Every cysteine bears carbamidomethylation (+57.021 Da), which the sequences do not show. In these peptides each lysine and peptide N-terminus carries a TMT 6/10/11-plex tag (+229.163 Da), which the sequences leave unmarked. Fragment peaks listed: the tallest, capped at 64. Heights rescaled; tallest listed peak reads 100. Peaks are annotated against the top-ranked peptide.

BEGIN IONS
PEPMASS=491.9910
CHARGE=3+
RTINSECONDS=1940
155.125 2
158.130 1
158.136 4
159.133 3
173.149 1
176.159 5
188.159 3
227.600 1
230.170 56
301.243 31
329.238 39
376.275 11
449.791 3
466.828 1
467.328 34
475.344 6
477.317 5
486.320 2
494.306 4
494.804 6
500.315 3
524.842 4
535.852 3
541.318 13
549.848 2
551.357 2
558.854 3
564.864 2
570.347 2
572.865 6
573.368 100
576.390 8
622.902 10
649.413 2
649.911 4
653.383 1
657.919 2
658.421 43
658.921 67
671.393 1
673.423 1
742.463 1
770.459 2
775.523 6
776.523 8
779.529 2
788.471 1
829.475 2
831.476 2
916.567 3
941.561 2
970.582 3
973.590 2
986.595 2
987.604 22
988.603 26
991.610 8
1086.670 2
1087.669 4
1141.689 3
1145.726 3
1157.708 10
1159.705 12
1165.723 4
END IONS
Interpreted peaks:
y1 +K	376.275
y2 +V	475.344
y3 +T	576.390
y4(2+) +K	467.328
y5(2+) +D	524.842
y6 +P	1145.726
y6(2+)	573.368
b1 +V	329.238
b3 +PD	541.318
b4(2+) +K	449.791
b5(2+) +T	500.315
b6(2+) +V	549.848
a1	301.243
precursor-NH3(3+)	486.320
internal-PDK	570.347
internal-PDKT	671.393
internal-PDKTV	770.459
cleaved tag	230.170
Possible sequences:
1. VPDKTVK (almost certain)
Modified residues: only the fixed ones
Monoisotopic mass: 1472.9535 Da
Precursor error: -1.6 ppm
Matched intensity: 51%
Bond coverage: 6 of 6
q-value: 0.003
Measured neutral mass: 1472.951 Da
Peptide ends: one end was not made by the enzyme

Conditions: Taxon: Mus musculus. The sample: strain: C57BL/6N; sex: male and female mixed in TMT set. Digestion: trypsin. Instrument: Orbitrap Exploris 240, HCD.